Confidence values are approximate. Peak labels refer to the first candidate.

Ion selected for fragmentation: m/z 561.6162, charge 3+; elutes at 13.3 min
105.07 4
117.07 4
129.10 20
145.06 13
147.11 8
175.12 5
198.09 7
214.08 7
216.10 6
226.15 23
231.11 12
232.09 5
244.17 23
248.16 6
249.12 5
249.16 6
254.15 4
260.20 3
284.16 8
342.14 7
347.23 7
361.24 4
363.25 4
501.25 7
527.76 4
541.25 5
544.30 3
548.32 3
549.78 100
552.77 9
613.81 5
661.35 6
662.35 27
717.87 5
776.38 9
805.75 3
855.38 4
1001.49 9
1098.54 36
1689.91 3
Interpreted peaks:
147.11  y1
244.17  y2
661.35  y6
776.38  y7
1001.49  y9
501.25  y9(2+)
1098.54  y10
549.78  y10(2+)
662.35  y12(2+)
145.06  b2
232.09  b3
129.10  y1-H2O
226.15  y2-H2O
541.25  y10-NH3(2+)
717.87  y13-NH3(2+)
214.08  b3-H2O
342.14  b4-H2O
117.07  a2
198.09  internal SQ-H2O
216.10  internal SQ
548.32  internal PKPPQ
Candidates, best first: {"SGSQPKPPQDNTTTPK": "near certain, 99%"}
Modifications: none
Chemical formula: C70H115N21O27
Theoretical neutral mass: 1681.8271 Da
Matched intensity: 77%
Source protein: subtilisin (SUB1, S8F5S3)
Protein positions: 672-687

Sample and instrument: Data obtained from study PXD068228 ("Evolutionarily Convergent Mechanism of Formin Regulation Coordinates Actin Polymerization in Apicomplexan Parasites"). The sample was taken from Toxoplasma gondii ME49. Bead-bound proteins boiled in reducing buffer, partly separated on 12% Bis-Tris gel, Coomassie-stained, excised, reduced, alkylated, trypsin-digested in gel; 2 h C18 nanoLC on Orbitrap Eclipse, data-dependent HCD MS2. Digest: trypsin. Run on Orbitrap Eclipse.